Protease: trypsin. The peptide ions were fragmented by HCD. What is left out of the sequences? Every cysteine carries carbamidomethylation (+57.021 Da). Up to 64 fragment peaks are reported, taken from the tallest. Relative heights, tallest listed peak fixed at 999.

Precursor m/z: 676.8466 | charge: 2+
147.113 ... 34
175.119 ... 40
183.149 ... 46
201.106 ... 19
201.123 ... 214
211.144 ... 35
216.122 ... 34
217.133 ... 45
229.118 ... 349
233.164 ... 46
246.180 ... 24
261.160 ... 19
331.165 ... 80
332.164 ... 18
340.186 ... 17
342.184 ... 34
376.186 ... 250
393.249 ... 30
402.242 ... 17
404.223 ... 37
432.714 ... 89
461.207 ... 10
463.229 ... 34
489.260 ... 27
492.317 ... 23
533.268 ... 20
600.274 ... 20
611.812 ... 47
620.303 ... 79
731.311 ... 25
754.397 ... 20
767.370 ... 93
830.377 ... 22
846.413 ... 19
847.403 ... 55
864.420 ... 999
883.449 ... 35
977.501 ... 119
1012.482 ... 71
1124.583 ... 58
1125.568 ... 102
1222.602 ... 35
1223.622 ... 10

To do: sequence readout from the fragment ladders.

Since the precursor at m/z 676.8466 has charge 2+, its neutral mass is 1351.679 Da.

y series | from C-terminus | start H2O + H+ (19.018):
y1 175.119: +156.101 = R
y3 404.223: +229.104 = a mass that would fit Q + T
y4 533.268: +129.045 = E
y5 620.303: +87.035 = S
y6 767.370: +147.067 = F
y7 864.420: +97.050 = P
y8 977.501: +113.081 = L/I
y9 1124.583: +147.082 = F
From: last y ion; to: whole peptide (MH+); difference: 228.10 = a mass that would fit D + L/I, or E + V, or M + P, or N + N

b series, N-terminal residue first, counted from a proton (1.007):
b2 229.118: +228.111 = a mass that would fit D + L/I, or E + V, or M + P
b3 376.186: +147.068 = F

These singly charged ions give only part of the sequence: [gap 228.111]FLPFSE[gap 229.104]R. L is written for L/I.

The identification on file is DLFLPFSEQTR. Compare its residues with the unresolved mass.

The gap of 228.111 is DL, calculated 228.111.
The gap of 229.104 is QT, calculated 229.106.
The peptide's calculated mass is 1351.677 Da.

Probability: 99%
Fragment ions: y1 175.119 | internal-LP-CO 183.149 | a2 201.123 | internal-LP 211.144 | b2 229.118 | internal-LF-CO 233.164 | internal-LF 261.160 | b3 376.186 | y3 404.223 | y7^2+ 432.714 | y8^2+ 489.260 | y4 533.268 | y5 620.303 | y6 767.370 | y7-H2O 846.413 | y7-NH3 847.403 | y7 864.420 | y8 977.501 | y9 1124.583